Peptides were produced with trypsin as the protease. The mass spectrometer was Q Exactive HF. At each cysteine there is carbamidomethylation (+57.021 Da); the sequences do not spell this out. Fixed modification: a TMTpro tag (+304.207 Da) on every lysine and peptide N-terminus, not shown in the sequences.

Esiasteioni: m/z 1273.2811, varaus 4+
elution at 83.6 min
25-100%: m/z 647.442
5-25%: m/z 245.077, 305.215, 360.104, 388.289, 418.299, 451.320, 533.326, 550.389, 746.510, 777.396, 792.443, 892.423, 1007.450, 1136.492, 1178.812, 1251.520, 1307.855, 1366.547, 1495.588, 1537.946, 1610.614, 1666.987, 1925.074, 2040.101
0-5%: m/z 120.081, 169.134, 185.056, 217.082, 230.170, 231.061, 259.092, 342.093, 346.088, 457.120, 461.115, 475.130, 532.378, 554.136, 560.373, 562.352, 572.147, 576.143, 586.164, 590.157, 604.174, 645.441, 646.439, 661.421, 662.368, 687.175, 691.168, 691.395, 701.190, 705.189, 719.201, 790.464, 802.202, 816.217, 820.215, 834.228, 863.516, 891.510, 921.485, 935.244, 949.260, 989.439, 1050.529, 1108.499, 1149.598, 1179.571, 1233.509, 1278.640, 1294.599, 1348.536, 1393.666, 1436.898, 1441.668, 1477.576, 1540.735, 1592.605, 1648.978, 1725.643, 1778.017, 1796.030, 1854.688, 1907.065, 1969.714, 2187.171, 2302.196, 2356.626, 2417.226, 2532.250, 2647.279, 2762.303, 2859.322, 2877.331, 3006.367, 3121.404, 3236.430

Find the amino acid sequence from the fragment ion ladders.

Precursor record: m/z 1273.2811 | charge 4+ | neutral mass 5089.095 Da.

y series read C-terminus first; origin at water plus a proton (19.018):
y1 451.320: +432.302 = K(+304.21)
y2 550.389: +99.069 = V
y3 647.442: +97.053 = P
y4 746.510: +99.068 = V
y5 1178.812: +432.302 = K(+304.21)
y6 1307.855: +129.043 = E
y7 1436.898: +129.043 = E
y8 1537.946: +101.048 = T
y9 1666.987: +129.041 = E
y10 1796.030: +129.043 = E
y11 1925.074: +129.044 = E
y12 2040.101: +115.027 = D
y13 2187.171: +147.070 = F
y14 2302.196: +115.025 = D
y15 2417.226: +115.030 = D
y16 2532.250: +115.024 = D
y17 2647.279: +115.029 = D
y18 2762.303: +115.024 = D
y19 2877.331: +115.028 = D
y20 3006.367: +129.036 = E
y21 3121.404: +115.037 = D
y22 3236.430: +115.026 = D
Difference between MH+ and the last y ion: 1853.67 = an unread stretch

b series, read from the N-terminus, beginning at a proton (1.007):
b1 418.299: +417.292 = L/I with the terminal +304.21
b2 533.326: +115.027 = D
b3 662.368: +129.042 = E
b4 777.396: +115.028 = D
b5 892.423: +115.027 = D
b6 1007.450: +115.027 = D
b7 1136.492: +129.042 = E
b8 1251.520: +115.028 = D
b9 1366.547: +115.027 = D
b10 1495.588: +129.041 = E
b11 1610.614: +115.026 = D
b12 1725.643: +115.029 = D
b13 1854.688: +129.045 = E
b14 1969.714: +115.026 = D

Match = LDEDDDEDDEDDEDDEDDDDDDFDEEETEEKVPVK, mass (calc.) = 5089.096 Da. Telling L from I takes more than these masses.

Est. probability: 99%
Fragment annotation: 120.081: F immonium, 217.082: int(DE-CO), 231.061: int(DD), 245.077: int(DE), 259.092: int(EE), 305.215: whole tag, 342.093: int(DED-H2O), 346.088: int(DDD), 360.104: int(DED), 418.299: b1, 451.320: y1, 461.115: int(DDDD), 475.130: int(DEDD), 532.378: y2-H2O, 533.326: b2, 550.389: y2, 562.352: int(EK), 647.442: y3, 661.421: int(EKV), 662.368: b3, 691.395: int(EEK), 746.510: y4, 777.396: b4, 790.464: int(EEKV), 792.443: int(TEEK), 892.423: b5, 989.439: b6-H2O, 1007.450: b6, 1108.499: a7, 1136.492: b7, 1178.812: y5, 1233.509: b8-H2O, 1251.520: b8, 1307.855: y6, 1348.536: b9-H2O, 1366.547: b9, 1436.898: y7, 1477.576: b10-H2O, 1495.588: b10, 1537.946: y8, 1592.605: b11-H2O, 1610.614: b11, 1648.978: y9-H2O, 1666.987: y9, 1725.643: b12, 1778.017: y10-H2O, 1796.030: y10, 1854.688: b13, 1907.065: y11-H2O, 1925.074: y11, 1969.714: b14, 2040.101: y12, 2187.171: y13, 2302.196: y14, 2417.226: y15, 2532.250: y16, 2647.279: y17, 2762.303: y18, 2859.322: y19-H2O, 2877.331: y19, 3006.367: y20, 3121.404: y21, 3236.430: y22